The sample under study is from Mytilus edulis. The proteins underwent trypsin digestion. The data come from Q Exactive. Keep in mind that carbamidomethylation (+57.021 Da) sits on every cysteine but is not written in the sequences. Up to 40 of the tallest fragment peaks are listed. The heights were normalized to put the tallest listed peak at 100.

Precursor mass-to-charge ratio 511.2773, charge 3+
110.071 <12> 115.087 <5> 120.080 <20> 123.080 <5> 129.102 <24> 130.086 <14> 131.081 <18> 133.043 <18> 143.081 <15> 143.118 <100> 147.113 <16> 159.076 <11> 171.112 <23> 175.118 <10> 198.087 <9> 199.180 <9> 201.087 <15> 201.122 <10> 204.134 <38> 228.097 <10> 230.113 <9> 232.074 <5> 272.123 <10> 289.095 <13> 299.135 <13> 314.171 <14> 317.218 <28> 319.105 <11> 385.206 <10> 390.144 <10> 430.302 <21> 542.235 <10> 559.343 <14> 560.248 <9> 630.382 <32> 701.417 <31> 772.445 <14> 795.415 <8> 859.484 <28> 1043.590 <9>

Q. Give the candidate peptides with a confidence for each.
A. GITGCALSAAAELLGK - confident

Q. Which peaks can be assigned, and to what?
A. 115.087 int. AA-CO, 129.102 y1-H2O, 130.086 y1-NH3, 131.081 int. TG-CO, 133.043 imm(C(cam)), 143.081 int. AA, 143.118 a2, 147.113 y1, 159.076 int. TG, 171.112 b2, 201.087 int. AE, 201.122 int. LS, 204.134 y2, 230.113 int. SAA, 232.074 int. CA, 272.123 int. AAE, 289.095 int. GCA, 314.171 int. AEL, 317.218 y3, 319.105 int. TGC, 385.206 int. AAEL, 390.144 int. TGCA, 430.302 y4, 542.235 b6-H2O, 559.343 y5, 560.248 b6, 630.382 y6, 701.417 y7, 859.484 y9

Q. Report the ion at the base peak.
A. The peak at m/z 143.118 is assigned to a2, which represents the first 2 residues (GI), charge 1+, minus CO.

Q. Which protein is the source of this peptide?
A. TST (MEDL_46902, A0A8S3TKD5), residues 252 to 267.

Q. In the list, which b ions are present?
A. b2 and b6.